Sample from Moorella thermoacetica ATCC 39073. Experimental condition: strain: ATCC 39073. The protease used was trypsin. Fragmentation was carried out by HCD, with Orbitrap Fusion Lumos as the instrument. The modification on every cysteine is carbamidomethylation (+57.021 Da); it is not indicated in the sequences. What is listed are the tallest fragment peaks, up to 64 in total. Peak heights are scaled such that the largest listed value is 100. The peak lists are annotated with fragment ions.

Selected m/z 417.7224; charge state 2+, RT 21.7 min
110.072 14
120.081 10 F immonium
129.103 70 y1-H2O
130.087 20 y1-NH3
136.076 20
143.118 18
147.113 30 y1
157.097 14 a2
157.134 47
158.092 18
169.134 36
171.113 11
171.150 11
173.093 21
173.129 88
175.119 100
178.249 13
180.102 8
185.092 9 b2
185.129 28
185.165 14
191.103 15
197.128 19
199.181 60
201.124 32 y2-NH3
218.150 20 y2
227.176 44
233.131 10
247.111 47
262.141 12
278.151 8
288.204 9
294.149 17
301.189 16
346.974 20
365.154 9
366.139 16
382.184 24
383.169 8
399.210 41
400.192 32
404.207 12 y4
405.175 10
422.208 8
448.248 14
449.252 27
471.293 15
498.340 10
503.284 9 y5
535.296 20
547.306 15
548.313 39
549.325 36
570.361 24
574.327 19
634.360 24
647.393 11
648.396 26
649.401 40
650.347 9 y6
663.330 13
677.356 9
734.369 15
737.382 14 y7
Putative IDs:
- PSFVADAK - strong, 90%
Modifications: none
Molecular formula: C38H59N9O12
Explained intensity: 17%
Bonds covered: 6 of 7
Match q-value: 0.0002
Order not shown by the fragments: A5-D6